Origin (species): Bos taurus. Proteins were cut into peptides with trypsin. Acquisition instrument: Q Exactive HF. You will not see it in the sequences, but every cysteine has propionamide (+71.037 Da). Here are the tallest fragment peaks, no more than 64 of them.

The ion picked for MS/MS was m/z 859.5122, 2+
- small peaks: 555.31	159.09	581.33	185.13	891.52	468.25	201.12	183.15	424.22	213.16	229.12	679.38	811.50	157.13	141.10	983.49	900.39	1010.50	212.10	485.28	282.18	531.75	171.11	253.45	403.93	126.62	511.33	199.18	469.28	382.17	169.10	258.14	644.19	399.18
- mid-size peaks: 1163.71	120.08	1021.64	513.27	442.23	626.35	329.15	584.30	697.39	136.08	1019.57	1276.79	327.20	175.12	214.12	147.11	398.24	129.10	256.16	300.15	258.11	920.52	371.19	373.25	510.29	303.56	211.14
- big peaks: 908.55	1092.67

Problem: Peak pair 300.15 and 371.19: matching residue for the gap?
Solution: The gap equals 71.04 and corresponds to alanine (A), which has a residue mass of 71.04.

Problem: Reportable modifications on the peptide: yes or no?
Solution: No, nothing to report.

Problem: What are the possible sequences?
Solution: LDAAALAALPPLLDVVR, 99%

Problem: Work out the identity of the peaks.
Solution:
y1 175.12
y3 373.25
y7 811.50
y8 908.55
y9 1021.64
y9 2+ 511.33
y10 1092.67
y11 1163.71
y12 1276.79
b2 229.12
b3 300.15
b4 371.19
b5 442.23
b6 555.31
b7 626.35
b8 697.39
y8-NH3 891.52
b5-H2O 424.22
b8-H2O 679.38
a2 201.12
int AL-CO 157.13
int LP-CO 183.15
int AL 185.13
int LP 211.14
int AAA 214.12
int AAL 256.16
int DAA 258.11
int AAAL 327.20
int DAAA 329.15